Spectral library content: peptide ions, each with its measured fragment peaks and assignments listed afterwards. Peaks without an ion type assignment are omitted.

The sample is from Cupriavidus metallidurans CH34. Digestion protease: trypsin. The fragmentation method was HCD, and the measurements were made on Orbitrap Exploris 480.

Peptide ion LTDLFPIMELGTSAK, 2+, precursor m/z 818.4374
159.076 [14] internal GT
197.128 [21] b2-18
201.124 [11] y2-17
229.118 [16] internal DL
312.154 [44] b3-18
330.165 [89] b3
415.257 [21] a4
443.245 [13] b4
463.252 [13] y5
471.229 [15] internal PIME
576.329 [19] y6
705.381 [18] y7
836.424 [16] y8
1046.554 [100] y10
1193.616 [27] y11
Match probability: 0.99

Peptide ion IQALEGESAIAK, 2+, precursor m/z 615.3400
129.102 [23] y1-18
147.112 [15] y1
200.103 [17] internal QA
201.125 [23] y2-17
214.155 [15] a2
218.150 [26] y2
225.124 [37] b2-17
242.150 [100] b2
313.186 [53] b3
331.234 [21] y3
402.272 [9] y4
489.302 [20] y5
549.794 [16] y11-18^2+
675.369 [35] y7
741.384 [16] b7
804.415 [41] y8
917.496 [30] y9
988.533 [71] y10
1099.560 [16] y11-17
Match probability: 0.99

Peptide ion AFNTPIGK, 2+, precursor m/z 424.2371
120.081 [100] immonium F
129.102 [27] y1-18
130.086 [6] y1-17
147.113 [10] y1
183.149 [9] internal PI-28
186.123 [5] y2-18
187.108 [3] y2-17
191.118 [64] a2
204.134 [24] y2
211.143 [7] internal PI
216.098 [5] internal NT
219.113 [10] b2
262.119 [4] internal FN
268.166 [4] internal PIG
295.141 [3] internal NTP-18
313.150 [4] internal NTP
317.219 [4] y3
414.270 [38] y4
497.310 [3] y5-18
515.322 [9] y5
611.346 [6] y6-18
612.338 [8] y6-17
629.359 [17] y6
776.434 [3] y7
Match probability: 0.99

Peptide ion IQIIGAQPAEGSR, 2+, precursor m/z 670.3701
175.118 [15] y1
214.155 [8] a2
225.123 [18] b2-17
242.150 [100] b2
319.172 [11] y3
355.233 [24] b3
370.208 [5] internal IGAQ
412.256 [20] internal QIIG
616.303 [33] y6
744.362 [7] y7
815.400 [8] y8
872.421 [65] y9
985.504 [50] y10
1098.588 [36] y11
Match probability: 0.99